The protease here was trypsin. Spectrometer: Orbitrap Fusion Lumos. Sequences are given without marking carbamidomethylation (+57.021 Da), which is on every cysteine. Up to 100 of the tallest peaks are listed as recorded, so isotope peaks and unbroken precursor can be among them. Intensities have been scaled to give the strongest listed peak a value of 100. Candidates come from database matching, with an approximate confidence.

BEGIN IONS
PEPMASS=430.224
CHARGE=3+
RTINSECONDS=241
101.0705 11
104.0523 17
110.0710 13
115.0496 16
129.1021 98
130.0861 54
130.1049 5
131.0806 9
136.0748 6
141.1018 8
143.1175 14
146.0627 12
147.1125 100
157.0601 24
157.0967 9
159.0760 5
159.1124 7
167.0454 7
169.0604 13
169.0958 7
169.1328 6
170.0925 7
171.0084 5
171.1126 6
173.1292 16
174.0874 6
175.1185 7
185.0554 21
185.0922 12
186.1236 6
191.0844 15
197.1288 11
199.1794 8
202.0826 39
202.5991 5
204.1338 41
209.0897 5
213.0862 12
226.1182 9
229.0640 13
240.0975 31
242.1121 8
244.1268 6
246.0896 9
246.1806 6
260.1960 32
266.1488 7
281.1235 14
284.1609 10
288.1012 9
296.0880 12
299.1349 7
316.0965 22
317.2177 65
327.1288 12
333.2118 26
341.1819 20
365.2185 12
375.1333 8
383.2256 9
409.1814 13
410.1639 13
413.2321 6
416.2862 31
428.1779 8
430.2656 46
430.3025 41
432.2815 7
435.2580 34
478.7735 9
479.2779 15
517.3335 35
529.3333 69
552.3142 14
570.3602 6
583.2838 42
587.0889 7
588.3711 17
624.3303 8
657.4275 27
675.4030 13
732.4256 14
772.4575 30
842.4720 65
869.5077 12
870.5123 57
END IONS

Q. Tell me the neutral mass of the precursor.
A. The calculation (m/z − 1.00728) × 3 returns 1287.650 Da.

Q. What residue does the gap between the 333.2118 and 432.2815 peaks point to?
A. Gap of 99.0697 observed, consistent with residue mass 99.0684 for valine (V).

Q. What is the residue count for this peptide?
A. 12 amino acid residues.

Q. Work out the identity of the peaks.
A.
147.1125  y1 +K
246.1806  y2 +V
333.2118  y3 +S
432.2815  y4 +V
529.3333  y5 +P
657.4275  y6 +K
772.4575  y7 +D
869.5077  y8 +P
435.2580  y8^2+
478.7735  y9^2+ +S
202.0826  b2 +SN
129.1021  y1-H2O
130.0861  y1-NH3
185.0554  b2-NH3
316.0965  b3-NH3
174.0874  a2
266.1488  int PVS-H2O
284.1609  int PVS
341.1819  int PDK
383.2256  int PVSV
624.3303  int PDKPVS
104.0523  M immonium
130.1049  y1-H2O M+1

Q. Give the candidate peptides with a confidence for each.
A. SNMSPDKPVSVK (confidence 99%)

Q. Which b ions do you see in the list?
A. b2.

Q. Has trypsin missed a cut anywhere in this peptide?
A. No missed sites.

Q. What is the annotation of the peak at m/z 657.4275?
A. The peak at m/z 657.4275 is the ion y6, which here means the last 6 residues (KPVSVK), charge 1+.

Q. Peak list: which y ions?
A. y1, y2, y3, y4, y5, y6, y7, y8 and y9.